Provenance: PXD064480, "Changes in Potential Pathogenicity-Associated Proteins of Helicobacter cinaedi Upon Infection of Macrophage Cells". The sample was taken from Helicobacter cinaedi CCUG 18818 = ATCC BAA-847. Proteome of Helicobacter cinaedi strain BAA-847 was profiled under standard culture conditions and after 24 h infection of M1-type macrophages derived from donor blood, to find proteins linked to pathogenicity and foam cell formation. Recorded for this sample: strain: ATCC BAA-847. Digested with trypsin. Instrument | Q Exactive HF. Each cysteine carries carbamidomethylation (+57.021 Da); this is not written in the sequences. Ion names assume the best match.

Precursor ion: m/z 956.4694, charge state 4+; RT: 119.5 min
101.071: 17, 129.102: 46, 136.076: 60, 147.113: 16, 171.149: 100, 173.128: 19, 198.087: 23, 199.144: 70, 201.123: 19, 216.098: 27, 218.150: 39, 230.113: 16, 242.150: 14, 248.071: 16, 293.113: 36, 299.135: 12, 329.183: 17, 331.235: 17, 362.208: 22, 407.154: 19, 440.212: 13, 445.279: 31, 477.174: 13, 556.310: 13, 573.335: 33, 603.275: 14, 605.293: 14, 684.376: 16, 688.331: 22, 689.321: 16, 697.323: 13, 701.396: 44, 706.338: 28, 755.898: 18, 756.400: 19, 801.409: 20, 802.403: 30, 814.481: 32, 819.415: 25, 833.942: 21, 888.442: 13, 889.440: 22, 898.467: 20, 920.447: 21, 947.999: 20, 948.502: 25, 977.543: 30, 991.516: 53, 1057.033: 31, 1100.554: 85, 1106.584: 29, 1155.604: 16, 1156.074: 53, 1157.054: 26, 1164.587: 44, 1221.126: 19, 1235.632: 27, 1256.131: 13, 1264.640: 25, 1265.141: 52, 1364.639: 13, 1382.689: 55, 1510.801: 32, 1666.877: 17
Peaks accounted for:
| m/z | ion |
|---|---|
| 147.11 | y1 |
| 218.15 | y2 |
| 331.24 | y3 |
| 445.28 | y4 |
| 573.34 | y5 |
| 701.40 | y6 |
| 814.48 | y7 |
| 977.54 | y8 |
| 1106.58 | y9 |
| 1235.63 | y10 |
| 1382.69 | y11 |
| 1510.80 | y12 |
| 755.90 | y12²⁺ |
| 1666.88 | y14 |
| 833.94 | y14²⁺ |
| 898.47 | y15²⁺ |
| 948.00 | y16²⁺ |
| 991.52 | y17²⁺ |
| 1057.03 | y18²⁺ |
| 1100.55 | y19²⁺ |
| 1164.59 | y20²⁺ |
| 1221.13 | y21²⁺ |
| 1264.64 | y22²⁺ |
| 199.14 | b2 |
| 362.21 | b3 |
| 605.29 | b5 |
| 706.34 | b6 |
| 129.10 | y1-H2O |
| 201.12 | y2-NH3 |
| 556.31 | y5-NH3 |
| 684.38 | y6-NH3 |
| 1156.07 | y20-NH3²⁺ |
| 1256.13 | y22-NH3²⁺ |
| 688.33 | b6-H2O |
| 689.32 | b6-NH3 |
| 801.41 | b7-H2O |
| 802.40 | b7-NH3 |
| 888.44 | b8-H2O |
| 889.44 | b8-NH3 |
| 171.15 | a2 |
| 198.09 | NT-H2O internal |
| 216.10 | NT internal |
| 230.11 | TQ internal |
| 242.15 | LQ internal |
| 248.07 | SC internal |
| 293.11 | YE internal |
| 329.18 | NTL internal |
| 407.15 | YEN internal |
| 477.17 | SCTQ internal |
| 101.07 | Q immonium |
| 136.08 | Y immonium |
| 756.40 | y12²⁺ iso1 |
| 948.50 | y16²⁺ iso1 |
| 1265.14 | y22²⁺ iso1 |
Putative peptide: VVYENTLSCTQSLQSMSVEGVKFEEYLQQNIAK, high
Modified residues: only the fixed ones
Theoretical neutral mass: 3821.8492 Da
Precursor mass error: -0.2 ppm
From protein: Elongation factor Ts (tsf, A0AAI8QG51)
Location: 101-133
Taxon: Helicobacter cinaedi
Order not shown by the fragments: E4-N5, L7-Q11, G20-V21